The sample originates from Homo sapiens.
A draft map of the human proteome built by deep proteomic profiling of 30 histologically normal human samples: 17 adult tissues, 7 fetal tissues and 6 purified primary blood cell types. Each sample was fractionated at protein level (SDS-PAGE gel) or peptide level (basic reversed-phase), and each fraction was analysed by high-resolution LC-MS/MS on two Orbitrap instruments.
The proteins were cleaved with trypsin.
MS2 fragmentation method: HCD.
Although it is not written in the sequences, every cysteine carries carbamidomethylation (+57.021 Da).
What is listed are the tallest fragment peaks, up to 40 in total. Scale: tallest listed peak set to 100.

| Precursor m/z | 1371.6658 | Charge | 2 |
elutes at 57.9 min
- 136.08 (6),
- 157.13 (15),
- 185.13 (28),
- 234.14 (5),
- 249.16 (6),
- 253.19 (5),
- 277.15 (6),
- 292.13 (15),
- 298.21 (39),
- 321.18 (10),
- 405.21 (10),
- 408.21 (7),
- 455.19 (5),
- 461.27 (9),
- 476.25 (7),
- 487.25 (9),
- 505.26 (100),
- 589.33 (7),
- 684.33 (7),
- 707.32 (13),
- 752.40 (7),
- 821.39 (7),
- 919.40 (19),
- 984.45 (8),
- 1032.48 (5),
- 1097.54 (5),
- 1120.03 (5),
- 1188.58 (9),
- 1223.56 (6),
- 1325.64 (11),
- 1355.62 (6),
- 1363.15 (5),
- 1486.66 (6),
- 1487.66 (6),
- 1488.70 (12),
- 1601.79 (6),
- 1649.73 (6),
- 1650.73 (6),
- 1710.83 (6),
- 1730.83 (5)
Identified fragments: y2 +SK (234.14) | y3 +S (321.18) | y4 +S (408.21) | y5 +P (505.26) | y7 +SD (707.32) | y9 +PD (919.40) | y10 +I (1032.48) | y11 +R (1188.58) | y12 +H (1325.64) | y13 +Y (1488.70) | y14 +I (1601.79) | y15 +E (1730.83) | b2 +AI (185.13) | b3 +I (298.21) | b4 +Y (461.27) | b5 +Q (589.33) | b6 +Y (752.40) | b13 (1710.83) | y5-H2O (487.25) | a2 (157.13) | precursor-NH3(2+) (1363.15) | internal IY-CO (249.16) | internal IY (277.15) | internal YQ (292.13) | internal IYQ (405.21) | internal YQY (455.19) | immonium Y (136.08)
Assignment: AIIYQYMEEIYHRIPDSDPSSSK, almost certain
Explained intensity: 82%
Protein's organism: Homo sapiens